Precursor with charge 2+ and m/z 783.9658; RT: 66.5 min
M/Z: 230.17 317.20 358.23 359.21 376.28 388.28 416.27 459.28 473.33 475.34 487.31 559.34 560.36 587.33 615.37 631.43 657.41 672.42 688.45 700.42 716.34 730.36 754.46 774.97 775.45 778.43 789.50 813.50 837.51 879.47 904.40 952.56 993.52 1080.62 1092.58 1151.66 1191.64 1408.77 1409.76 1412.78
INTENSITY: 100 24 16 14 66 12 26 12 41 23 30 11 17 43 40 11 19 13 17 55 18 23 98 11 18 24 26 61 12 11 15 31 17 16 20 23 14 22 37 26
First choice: (+229.16)-SVAQYTGGVVK(+229.16) 99%
PTMs: a TMT 6/10/11-plex tag on the N-terminus and a TMT 6/10/11-plex tag on K11
Calculated mass: 1565.9183 Da
Error: -0.8 ppm
Backbone bonds with an ion: 10 of 10
Source protein: Alpha-MPP (PMPCA, A0ABI8A4T2)
Location: 291-301
Organism: Felis catus
Annotation: 230.17 intact tag | 317.20 b(1) | 376.28 y(1) | 388.28 a(2) | 416.27 b(2) | 475.34 y(2) | 487.31 b(3) | 615.37 b(4) | 631.43 y(4) | 688.45 y(5) | 774.97 p-H2O(2+) | 775.45 p-NH3(2+) | 778.43 b(5) | 789.50 y(6) | 879.47 b(6) | 952.56 y(7) | 993.52 b(8) | 1080.62 y(8) | 1092.58 b(9) | 1151.66 y(9)

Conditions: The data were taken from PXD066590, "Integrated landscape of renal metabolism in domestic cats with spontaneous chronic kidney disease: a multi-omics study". The biological material was derived from Felis catus. Sample details: material: kidney cortex. Peptides were generated by digestion with trypsin. Data were collected on Orbitrap Fusion Lumos.